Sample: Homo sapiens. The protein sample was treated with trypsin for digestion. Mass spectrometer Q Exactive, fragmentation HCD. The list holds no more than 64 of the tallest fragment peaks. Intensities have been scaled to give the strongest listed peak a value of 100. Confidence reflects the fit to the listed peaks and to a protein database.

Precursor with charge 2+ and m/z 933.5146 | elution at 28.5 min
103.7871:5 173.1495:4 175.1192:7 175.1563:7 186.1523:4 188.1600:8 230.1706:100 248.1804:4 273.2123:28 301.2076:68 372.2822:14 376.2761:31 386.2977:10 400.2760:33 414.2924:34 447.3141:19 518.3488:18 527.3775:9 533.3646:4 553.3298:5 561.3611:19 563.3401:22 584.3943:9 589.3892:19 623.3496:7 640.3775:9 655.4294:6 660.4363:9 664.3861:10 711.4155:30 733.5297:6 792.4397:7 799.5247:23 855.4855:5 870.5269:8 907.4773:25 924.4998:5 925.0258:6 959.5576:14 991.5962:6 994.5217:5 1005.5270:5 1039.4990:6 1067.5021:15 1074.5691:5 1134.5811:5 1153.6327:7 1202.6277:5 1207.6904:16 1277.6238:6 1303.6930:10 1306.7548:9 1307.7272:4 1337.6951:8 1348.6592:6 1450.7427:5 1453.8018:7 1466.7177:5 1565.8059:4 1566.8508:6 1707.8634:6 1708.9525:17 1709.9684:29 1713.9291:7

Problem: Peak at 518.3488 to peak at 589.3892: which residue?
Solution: The residue mass of alanine (A) is 71.0371, which matches the gap of 71.0404.

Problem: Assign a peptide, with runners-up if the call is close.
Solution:
1) [+229.1629]-AVYTQDC[+57.0215]PLAAAK[+229.1629]: very strong

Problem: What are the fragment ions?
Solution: tag ion 230.1706 | a1 273.2123 | b1 301.2076 | a2 372.2822 | y1 376.2761 | b2 400.2760 | y2 447.3141 | y3 518.3488 | b3 563.3401 | y4 589.3892 | b4 664.3861 | b5 792.4397 | y6 799.5247 | b6 907.4773 | parent-H2O²⁺ 924.4998 | y7 959.5576 | b7 1067.5021 | y8 1074.5691 | y9 1202.6277 | b9 1277.6238 | y10 1303.6930 | b10 1348.6592 | y12 1565.8059

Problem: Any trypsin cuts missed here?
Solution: No missed sites.

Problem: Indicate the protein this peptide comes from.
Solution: Alanine--tRNA ligase, cytoplasmic (AARS1, P49588), residues 665 to 677.